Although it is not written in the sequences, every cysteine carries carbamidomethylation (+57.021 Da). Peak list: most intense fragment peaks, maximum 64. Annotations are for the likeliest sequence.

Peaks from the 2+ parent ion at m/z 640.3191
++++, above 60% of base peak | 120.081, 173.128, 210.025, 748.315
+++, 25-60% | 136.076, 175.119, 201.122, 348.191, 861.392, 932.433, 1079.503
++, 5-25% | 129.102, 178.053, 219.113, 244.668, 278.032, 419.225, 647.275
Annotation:
175.119: y1
647.275: y5
748.315: y6
861.392: y7
932.433: y8
1079.503: y9
201.122: b2
348.191: b3
419.225: b4
173.128: a2
120.081: Imm-F
Assignment: SIFALTNDQDR, probability 99%
Formula: C54H86N16O20 | Monoisotopic mass: 1278.6204 Da | Intensity explained: 69% | Bonds covered: 6 of 10 | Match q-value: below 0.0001 | Taxon: Amycolatopsis mediterranei | Stretches of unproven order: S1-I2, N7-D10

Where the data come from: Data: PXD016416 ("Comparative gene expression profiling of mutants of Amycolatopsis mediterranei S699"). Taxon: Amycolatopsis mediterranei S699. Conditions of this sample: material: cells. Protein digestion was performed with trypsin. Run on Q Exactive.